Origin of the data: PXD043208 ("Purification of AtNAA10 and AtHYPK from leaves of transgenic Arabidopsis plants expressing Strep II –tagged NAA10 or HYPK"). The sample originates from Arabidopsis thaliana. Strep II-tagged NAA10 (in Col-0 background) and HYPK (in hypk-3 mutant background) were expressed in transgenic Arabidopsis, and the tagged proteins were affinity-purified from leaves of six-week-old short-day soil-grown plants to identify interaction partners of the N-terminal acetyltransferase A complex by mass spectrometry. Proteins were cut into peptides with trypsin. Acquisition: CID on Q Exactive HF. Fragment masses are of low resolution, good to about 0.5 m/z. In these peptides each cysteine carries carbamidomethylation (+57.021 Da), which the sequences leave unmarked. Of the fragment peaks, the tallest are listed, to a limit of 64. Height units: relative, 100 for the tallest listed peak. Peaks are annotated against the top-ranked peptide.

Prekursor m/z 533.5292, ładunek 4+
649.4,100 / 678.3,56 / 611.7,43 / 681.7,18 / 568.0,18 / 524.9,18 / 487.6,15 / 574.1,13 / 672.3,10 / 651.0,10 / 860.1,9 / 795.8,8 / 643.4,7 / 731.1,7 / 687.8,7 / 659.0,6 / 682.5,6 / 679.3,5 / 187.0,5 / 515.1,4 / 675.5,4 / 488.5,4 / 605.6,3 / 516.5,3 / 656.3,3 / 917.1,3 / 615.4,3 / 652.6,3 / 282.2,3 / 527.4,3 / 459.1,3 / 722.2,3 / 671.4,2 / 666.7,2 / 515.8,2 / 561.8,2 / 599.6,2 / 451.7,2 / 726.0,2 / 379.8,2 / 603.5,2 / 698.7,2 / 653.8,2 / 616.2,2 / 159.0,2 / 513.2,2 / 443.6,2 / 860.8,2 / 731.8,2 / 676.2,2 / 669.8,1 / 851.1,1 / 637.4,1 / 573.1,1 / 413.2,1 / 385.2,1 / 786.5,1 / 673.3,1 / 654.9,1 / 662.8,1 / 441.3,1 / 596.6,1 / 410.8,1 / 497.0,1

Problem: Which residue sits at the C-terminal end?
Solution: Residue: lysine (K).

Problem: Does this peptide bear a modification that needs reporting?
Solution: The answer is no.

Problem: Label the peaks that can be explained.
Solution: y17+++ (649.4), y18+++ (678.3), y16+++ (611.7), y15-H2O+++ or y15-NH3+++ (568.0), y13+++ (487.6), b11-H2O++ or y15+++ (574.1), y18-H2O+++ or y18-NH3+++ (672.3), y15++ (860.1), y13++ (731.1), y11++ (659.0), b2 (187.0), y10++ (615.4), b3-H2O (282.2), b6 (671.4), b9++ (451.7)

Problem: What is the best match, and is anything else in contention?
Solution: VSLLEESGSFDKALEELHK
Confidence: 99%

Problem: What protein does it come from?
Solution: N-terminal acetyltransferase A complex auxiliary subunit NAA15 (NAA15, Q8VZM1), residues 196 to 214; number of other genes with the same peptide: 2.